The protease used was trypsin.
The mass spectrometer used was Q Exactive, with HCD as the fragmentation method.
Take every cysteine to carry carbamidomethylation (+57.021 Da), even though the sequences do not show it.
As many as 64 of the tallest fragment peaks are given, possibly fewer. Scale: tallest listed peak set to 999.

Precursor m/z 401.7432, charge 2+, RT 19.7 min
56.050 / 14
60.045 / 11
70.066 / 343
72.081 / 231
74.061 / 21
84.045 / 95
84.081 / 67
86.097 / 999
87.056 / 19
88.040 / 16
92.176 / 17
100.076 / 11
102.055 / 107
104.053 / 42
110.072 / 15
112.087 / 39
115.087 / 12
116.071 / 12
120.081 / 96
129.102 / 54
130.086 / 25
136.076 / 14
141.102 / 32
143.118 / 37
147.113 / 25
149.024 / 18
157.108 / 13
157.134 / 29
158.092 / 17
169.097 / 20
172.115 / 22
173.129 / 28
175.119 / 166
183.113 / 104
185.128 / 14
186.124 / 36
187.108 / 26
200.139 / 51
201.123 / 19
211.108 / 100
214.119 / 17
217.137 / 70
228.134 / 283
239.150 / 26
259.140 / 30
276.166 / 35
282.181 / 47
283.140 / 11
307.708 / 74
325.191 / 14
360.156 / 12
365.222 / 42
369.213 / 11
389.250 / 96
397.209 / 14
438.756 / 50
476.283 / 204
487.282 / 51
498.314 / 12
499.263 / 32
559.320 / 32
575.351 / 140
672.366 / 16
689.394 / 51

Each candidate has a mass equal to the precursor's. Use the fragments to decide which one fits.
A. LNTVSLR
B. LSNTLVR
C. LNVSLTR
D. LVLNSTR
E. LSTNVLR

C fits best.

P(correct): 99%
Interpreted peaks:
* 86.097 = Imm-L/I
* 228.134 = b2
* 72.081 = Imm-V
* 476.283 = y4
* 175.119 = y1
* 575.351 = y5
* 183.113 = internal-SL-H2O
* 211.108 = b2-NH3
* 389.250 = y3
* 200.139 = a2
* 689.394 = y6
* 112.087 = Imm-R-NH3
* 186.124 = internal-NV-CO
* 276.166 = y2
* 259.140 = y2-NH3
* 173.129 = internal-SL-CO
* 187.108 = internal-VS
* 74.061 = Imm-T
* 169.097 = internal-VS-H2O
* 201.123 = internal-SL
* 87.056 = Imm-N
* 158.092 = y1-NH3
* 214.119 = internal-NV
* 672.366 = y6-NH3
* 397.209 = b4-NH3
* 157.108 = y1-H2O
* 60.045 = Imm-S